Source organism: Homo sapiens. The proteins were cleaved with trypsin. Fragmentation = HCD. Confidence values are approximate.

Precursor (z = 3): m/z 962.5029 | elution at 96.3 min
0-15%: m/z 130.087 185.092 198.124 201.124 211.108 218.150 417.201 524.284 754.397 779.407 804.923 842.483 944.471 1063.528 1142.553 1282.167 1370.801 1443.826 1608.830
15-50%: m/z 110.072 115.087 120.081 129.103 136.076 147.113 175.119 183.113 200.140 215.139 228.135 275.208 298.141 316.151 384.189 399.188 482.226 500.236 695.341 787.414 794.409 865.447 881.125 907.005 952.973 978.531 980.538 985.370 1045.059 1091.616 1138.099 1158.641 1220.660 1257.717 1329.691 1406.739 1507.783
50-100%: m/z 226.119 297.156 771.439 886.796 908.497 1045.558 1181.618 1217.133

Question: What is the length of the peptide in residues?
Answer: It contains 25 residues.

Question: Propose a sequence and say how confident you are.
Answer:
#1 LNPQASWEFEAEILVLHHPTTISPR - 99%

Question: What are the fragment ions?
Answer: 226.119 is PQ internal; 1045.558 is y9; 771.439 is y7; 886.796 is y23³⁺; 1217.133 is y21²⁺; 1181.618 is y20²⁺; 908.497 is y8; 297.156 is PQA internal; 228.135 is b2; 980.538 is y17²⁺; 120.081 is Imm-F; 1138.099 is y19²⁺; 1045.059 is y18²⁺; 1158.641 is y10; 110.072 is Imm-H; 1329.691 is y23²⁺; 183.113 is IS-H2O internal; 215.139 is TI internal; 200.140 is a2; 384.189 is PQAS internal; 175.119 is y1; 907.005 is y16²⁺; 1257.717 is y11; 198.124 is PQ-CO internal; 201.124 is IS internal; 842.483 is y15²⁺; 1370.801 is y12; 185.092 is SP internal; 211.108 is b2-NH3; 524.284 is b5